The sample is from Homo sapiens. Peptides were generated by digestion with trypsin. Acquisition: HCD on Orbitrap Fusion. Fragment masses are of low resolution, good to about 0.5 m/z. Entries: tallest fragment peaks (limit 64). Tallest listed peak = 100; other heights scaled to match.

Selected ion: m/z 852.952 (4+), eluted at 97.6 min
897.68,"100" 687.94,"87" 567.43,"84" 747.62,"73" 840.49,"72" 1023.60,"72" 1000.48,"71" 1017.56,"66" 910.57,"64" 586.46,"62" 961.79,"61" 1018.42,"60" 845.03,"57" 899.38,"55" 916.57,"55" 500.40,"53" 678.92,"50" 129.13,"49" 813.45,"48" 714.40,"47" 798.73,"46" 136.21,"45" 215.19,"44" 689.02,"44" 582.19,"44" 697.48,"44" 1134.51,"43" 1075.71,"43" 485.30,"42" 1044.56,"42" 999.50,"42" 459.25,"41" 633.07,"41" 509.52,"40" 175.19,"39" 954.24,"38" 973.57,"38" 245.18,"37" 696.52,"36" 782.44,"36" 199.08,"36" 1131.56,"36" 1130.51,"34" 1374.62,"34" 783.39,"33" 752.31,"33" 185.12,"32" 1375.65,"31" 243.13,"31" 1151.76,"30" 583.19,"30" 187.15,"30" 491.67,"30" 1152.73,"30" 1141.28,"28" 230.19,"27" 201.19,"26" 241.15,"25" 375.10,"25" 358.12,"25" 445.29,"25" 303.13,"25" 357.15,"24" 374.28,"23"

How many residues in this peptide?
A total of 29 residues.

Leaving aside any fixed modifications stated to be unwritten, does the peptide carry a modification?
No, none to report.

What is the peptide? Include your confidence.
QELRELFTIEDLQNSVTQLQLQSLHAAQR (0.99)

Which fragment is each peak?
y1: 175.19
a2: 230.19
b2-NH3: 241.15
y2: 303.13
y3-NH3: 357.15
y3: 374.28
y4: 445.29
b8++: 509.52
y5: 582.19
b11++: 687.94
y7: 782.44
y15++: 840.49
y16++: 897.68
y8: 910.57
b7: 916.57
y17++ or y25+++: 961.79
b8: 1017.56
y9: 1023.60
y19++: 1075.71
b9: 1130.51
y10: 1151.76
b11: 1374.62
b11 isotope: 1375.65

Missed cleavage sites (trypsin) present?
1, after R4.